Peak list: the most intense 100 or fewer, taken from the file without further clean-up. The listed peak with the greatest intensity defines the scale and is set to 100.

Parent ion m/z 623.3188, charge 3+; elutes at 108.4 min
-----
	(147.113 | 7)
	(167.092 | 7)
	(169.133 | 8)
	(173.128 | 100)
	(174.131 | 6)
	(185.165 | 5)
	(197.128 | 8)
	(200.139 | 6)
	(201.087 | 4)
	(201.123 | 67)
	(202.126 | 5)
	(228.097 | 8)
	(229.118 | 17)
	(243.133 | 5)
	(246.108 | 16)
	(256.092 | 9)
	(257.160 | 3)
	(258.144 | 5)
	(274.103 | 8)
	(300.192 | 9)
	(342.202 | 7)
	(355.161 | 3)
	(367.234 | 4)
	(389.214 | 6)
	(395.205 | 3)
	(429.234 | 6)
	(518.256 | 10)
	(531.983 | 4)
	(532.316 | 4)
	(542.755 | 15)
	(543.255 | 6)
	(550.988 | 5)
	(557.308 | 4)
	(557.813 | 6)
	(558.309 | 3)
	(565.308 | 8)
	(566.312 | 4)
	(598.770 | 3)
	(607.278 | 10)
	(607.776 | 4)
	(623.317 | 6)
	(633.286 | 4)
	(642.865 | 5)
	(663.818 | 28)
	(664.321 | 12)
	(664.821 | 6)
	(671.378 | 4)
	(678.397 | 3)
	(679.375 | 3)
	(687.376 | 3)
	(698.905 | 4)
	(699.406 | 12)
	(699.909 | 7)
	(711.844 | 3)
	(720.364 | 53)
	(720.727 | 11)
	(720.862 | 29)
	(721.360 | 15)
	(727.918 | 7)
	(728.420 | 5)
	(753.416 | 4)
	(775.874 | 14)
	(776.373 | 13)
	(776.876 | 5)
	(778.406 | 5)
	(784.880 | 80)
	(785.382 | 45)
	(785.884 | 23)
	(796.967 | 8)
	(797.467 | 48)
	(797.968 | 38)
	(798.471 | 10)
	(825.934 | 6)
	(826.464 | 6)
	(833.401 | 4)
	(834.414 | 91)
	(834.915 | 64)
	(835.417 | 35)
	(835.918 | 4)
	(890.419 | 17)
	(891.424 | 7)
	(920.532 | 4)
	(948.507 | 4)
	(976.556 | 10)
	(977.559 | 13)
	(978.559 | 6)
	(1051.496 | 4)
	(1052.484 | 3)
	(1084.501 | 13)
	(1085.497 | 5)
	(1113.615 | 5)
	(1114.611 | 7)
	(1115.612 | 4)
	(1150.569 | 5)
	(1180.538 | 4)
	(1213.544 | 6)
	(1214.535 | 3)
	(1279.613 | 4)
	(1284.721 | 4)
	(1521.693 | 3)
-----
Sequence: SLVEIIEH(+57.02)GLSDENQK (90%)
Modifications: carbamidomethylation on H8 | Chemical formula: C79H130N22O30 | Theoretical neutral mass: 1866.9323 Da | Explained intensity: 69% | Bonds covered: 12 of 15 | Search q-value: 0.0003 | Neutral mass: 1866.935 Da | Order not fixed by the main ion series: S1-L2, L10-S11, N14-Q15
Labelled peaks: 147.113 -> y(1); 173.128 -> a(2); 174.131 -> a(2) 13C; 201.123 -> b(2); 202.126 -> b(2) 13C; 229.118 -> internal-VE; 243.133 -> internal-EI; 257.160 -> y(2)-18; 258.144 -> y(2)-17; 300.192 -> b(3); 342.202 -> internal-LVE; 389.214 -> y(3); 429.234 -> b(4); 518.256 -> y(4); 542.755 -> y(9)(2+); 543.255 -> y(9)(2+) 13C; 607.278 -> y(10)(2+); 607.776 -> y(10)(2+) 13C; 623.317 -> precursor(3+); 633.286 -> y(5); 663.818 -> y(11)(2+); 664.321 -> y(11)(2+) 13C; 664.821 -> y(11)(2+) 13C2; 711.844 -> y(12)-17(2+); 720.364 -> y(12)(2+); 720.862 -> y(12)(2+) 13C; 721.360 -> y(12)(2+) 13C2; 775.874 -> y(13)-18(2+); 776.373 -> y(13)-18(2+) 13C; 776.876 -> y(13)-18(2+) 13C2; 784.880 -> y(13)(2+); 785.382 -> y(13)(2+) 13C; 785.884 -> y(13)(2+) 13C2; 833.401 -> y(7); 834.414 -> y(14)(2+); 834.915 -> y(14)(2+) 13C; 835.417 -> y(14)(2+) 13C2; 835.918 -> y(14)(2+) 13C3; 890.419 -> y(8); 891.424 -> y(8) 13C; 1084.501 -> y(9); 1085.497 -> y(9) 13C; 1213.544 -> y(10)

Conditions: Species: Arabidopsis thaliana. Proteolytic enzyme: trypsin.